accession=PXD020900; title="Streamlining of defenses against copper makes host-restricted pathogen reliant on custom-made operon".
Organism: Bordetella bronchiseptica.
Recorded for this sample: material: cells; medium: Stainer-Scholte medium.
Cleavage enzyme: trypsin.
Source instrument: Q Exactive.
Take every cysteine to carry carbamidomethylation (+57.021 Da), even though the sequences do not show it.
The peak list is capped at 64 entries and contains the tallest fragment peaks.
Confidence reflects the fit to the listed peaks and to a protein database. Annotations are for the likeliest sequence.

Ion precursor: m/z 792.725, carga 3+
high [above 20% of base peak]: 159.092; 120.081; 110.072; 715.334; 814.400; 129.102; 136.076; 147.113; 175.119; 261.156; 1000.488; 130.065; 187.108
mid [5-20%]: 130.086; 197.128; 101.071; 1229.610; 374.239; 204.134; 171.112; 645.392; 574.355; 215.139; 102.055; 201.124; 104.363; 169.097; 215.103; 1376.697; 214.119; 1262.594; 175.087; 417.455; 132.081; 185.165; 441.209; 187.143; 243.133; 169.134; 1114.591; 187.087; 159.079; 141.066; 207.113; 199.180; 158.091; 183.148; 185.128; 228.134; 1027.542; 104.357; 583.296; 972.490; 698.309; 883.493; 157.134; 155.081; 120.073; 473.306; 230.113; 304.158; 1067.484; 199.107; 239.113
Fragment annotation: H immonium 110.07, F immonium 120.08, y1-H2O 129.10, y1-NH3 130.09, y1 147.11, W immonium 159.09, int(LG) 171.11, y2-NH3 187.11, int(TL-CO) 187.14, int(TL-H2O) 197.13, int(TV) 201.12, y2 204.13, int(DV) 215.10, int(TL) 215.14, int(LGG) 228.13, int(TH) 239.11, y3 261.16, y4 374.24, y5 473.31, y6 574.36, y7 645.39, b6-NH3 698.31, b6 715.33, b7 814.40, y9 883.49, a8 972.49, b8 1000.49, y11 1027.54, y12 1114.59, y13 1229.61, b10 1262.59, y14 1376.70
Rank 1: NRDTLDVWFDSGSTHATVLGGK
Posterior probability: 0.99
Close rivals: none found
PTMs: none
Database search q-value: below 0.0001
From protein: Isoleucine--tRNA ligase (ileS, Q7WKD5)
Organism: Bordetella bronchiseptica
Measured neutral mass: 2375.153 Da
Stretches of unproven order: N1-D6, G12-S13, T14-H15